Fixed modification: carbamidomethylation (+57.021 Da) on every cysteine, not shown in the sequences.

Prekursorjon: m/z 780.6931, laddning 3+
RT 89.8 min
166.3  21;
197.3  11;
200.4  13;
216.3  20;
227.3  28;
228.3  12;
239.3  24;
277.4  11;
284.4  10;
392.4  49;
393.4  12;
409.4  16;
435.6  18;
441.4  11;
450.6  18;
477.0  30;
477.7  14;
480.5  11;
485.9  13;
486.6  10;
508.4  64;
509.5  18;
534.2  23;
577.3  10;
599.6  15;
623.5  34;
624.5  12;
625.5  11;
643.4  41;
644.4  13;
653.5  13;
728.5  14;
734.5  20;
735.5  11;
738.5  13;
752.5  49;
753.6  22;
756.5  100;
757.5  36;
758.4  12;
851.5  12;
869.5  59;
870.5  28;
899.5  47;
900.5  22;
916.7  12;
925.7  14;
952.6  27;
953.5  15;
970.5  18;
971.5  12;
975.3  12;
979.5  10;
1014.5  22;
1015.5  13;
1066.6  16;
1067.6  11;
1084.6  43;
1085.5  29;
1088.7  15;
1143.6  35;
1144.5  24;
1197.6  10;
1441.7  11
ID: THSDSDILTNIEDPSSHVPEF
Reliability: 99%
Other candidates: none
Modifications: none
Formula: C100H150N26O39
Monoisotopic mass: 2339.0553 Da
Precursor mass error: +0.9 ppm
Share of listed intensity explained: 63%
Bond coverage: 13 of 20
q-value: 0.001
Cleavage: one end was not made by the enzyme
Order not shown by the fragments: T1-H2, S3-D4, S5-D6, P14-H17, P19-E20
Assigned peaks:
| m/z | ion |
|---|---|
| 166.3 | y1 |
| 392.4 | y3 |
| 899.5 | y8 |
| 450.6 | y8 2+ |
| 1014.5 | y9 |
| 1143.6 | y10 |
| 239.3 | b2 |
| 441.4 | b4 |
| 643.4 | b6 |
| 756.5 | b7 |
| 869.5 | b8 |
| 435.6 | b8 2+ |
| 970.5 | b9 |
| 485.9 | b9 2+ |
| 1084.6 | b10 |
| 1197.6 | b11 |
| 599.6 | b11 2+ |
| 1441.7 | b13 |
| 925.7 | b17 2+ |
| 975.3 | b18 2+ |
| 738.5 | b7-H2O |
| 851.5 | b8-H2O |
| 952.6 | b9-H2O |
| 1066.6 | b10-H2O |
| 916.7 | b17-H2O 2+ |
| 393.4 | y3 M+1 |
| 644.4 | b6 M+1 |
| 757.5 | b7 M+1 |
| 870.5 | b8 M+1 |
| 900.5 | y8 M+1 |
| 953.5 | b9-H2O M+1 |
| 971.5 | b9 M+1 |
| 1015.5 | y9 M+1 |
| 1067.6 | b10-H2O M+1 |
| 1085.5 | b10 M+1 |
| 1144.5 | y10 M+1 |

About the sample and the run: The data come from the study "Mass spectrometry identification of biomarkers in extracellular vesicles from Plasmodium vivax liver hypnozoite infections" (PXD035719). Digested with trypsin. MS2 spectra: HCD, acquired on Orbitrap Fusion Lumos. The fragment scans are low resolution (about ±0.5 m/z).